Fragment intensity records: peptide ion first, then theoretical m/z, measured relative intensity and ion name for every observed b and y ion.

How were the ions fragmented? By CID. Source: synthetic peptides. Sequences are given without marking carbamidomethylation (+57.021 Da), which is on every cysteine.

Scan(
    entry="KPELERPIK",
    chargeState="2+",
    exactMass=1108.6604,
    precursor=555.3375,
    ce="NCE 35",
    ms2=[(226.155, 60, "b2"), (355.198, 10, "b3"), (357.250, 30, "y3"), (442.764, 20, "y7^2"), (468.282, 30, "b4"), (482.285, 210, "b8^2"), (491.290, 999, "y8^2"), (513.351, 60, "y4"), (597.324, 40, "b5"), (642.393, 40, "y5"), (753.425, 40, "b6"), (755.477, 110, "y6"), (884.520, 190, "y7"), (963.562, 40, "b8"), (981.573, 270, "y8")]
)

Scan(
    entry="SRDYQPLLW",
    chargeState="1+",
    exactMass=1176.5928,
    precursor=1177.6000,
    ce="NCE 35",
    ms2=[(359.167, 110, "b3"), (522.231, 130, "b4"), (528.318, 260, "y4"), (650.289, 390, "b5"), (656.377, 30, "y5"), (747.342, 20, "b6"), (819.440, 40, "y6"), (860.426, 270, "b7"), (973.510, 999, "b8"), (1090.568, 30, "y8")]
)

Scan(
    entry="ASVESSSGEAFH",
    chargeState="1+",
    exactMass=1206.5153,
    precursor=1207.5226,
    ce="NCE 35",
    ms2=[(374.182, 40, "y3"), (474.219, 110, "b5"), (503.225, 270, "y4"), (560.246, 200, "y5"), (561.251, 120, "b6"), (647.278, 310, "y6"), (648.284, 240, "b7"), (705.305, 70, "b8"), (734.310, 200, "y7"), (821.342, 999, "y8"), (834.348, 160, "b9"), (905.385, 679, "b10"), (950.385, 180, "y9"), (1049.453, 90, "y10"), (1052.453, 709, "b11")]
)

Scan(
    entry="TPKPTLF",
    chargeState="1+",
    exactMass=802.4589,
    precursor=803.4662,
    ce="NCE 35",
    ms2=[(279.170, 20, "y2"), (327.203, 130, "b3"), (477.271, 240, "y4"), (525.303, 30, "b5"), (605.366, 999, "y5"), (638.387, 519, "b6"), (702.419, 40, "y6")]
)